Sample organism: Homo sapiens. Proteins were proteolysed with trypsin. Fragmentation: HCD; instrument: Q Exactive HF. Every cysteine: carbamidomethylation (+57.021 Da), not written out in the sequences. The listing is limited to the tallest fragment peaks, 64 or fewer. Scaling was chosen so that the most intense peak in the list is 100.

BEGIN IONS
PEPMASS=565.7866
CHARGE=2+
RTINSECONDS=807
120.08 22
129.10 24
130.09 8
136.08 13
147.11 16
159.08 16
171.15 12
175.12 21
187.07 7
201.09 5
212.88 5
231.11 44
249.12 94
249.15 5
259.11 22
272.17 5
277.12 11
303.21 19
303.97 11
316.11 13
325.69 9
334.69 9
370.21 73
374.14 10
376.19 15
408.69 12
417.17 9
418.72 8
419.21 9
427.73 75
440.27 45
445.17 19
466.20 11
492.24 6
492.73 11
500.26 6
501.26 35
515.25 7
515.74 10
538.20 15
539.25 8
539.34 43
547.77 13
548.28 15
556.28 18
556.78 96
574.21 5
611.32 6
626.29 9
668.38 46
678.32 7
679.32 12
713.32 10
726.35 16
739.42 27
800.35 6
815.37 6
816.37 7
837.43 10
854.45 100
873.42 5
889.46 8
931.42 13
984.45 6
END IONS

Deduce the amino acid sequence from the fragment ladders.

The precursor's neutral mass is 1129.559 Da, given m/z 565.7866 and charge 2+.

For the y series, read from the C-terminus and start from water plus a proton (19.018):
y1 147.11: +128.09 = K
y2 303.21: +156.10 = R
y3 440.27: +137.06 = H
y4 539.34: +99.07 = V
y5 668.38: +129.04 = E
y6 739.42: +71.04 = A
y7 854.45: +115.03 = tentatively D
Last y ion to whole peptide (MH+): 276.12 = possibly E + F (order not shown)

b ladder (N-terminus first), start = proton (1.007):
b2 277.12: +276.11 = possibly E + F (order not shown)
b ion 984.45: +707.33 = a gap of unknown composition
Last b -> MH+ - H2O (whole peptide): 128.11 = K

From these steps alone: [276.11 Da][115.03 Da]AEVHRK.

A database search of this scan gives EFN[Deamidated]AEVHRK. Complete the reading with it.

EF weighs 276.111, for the gap of 276.11.
N[Deamidated] weighs 115.027, for the gap of 115.03.
Calculated mass 1129.552 Da; observed 1129.559 Da.

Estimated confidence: 0.99
Fragment ions:
mz,ion
120.08,immonium F
129.10,y1-H2O
130.09,y1-NH3
147.11,y1
159.08,int. N[Deamidated]A-CO
187.07,int. N[Deamidated]A
201.09,int. AE
249.12,a2
259.11,b2-H2O
277.12,b2
303.21,y2
316.11,int. N[Deamidated]AE
325.69,y5-H2O 2+
334.69,y5 2+
370.21,y6 2+
374.14,b3-H2O
418.72,y7-H2O 2+
419.21,y7-NH3 2+
427.73,y7 2+
440.27,y3
445.17,b4-H2O
492.73,b8 2+
501.26,y8 2+
539.34,y4
556.78,prec-H2O 2+
574.21,b5-H2O
668.38,y5
739.42,y6
837.43,y7-NH3
854.45,y7
984.45,b8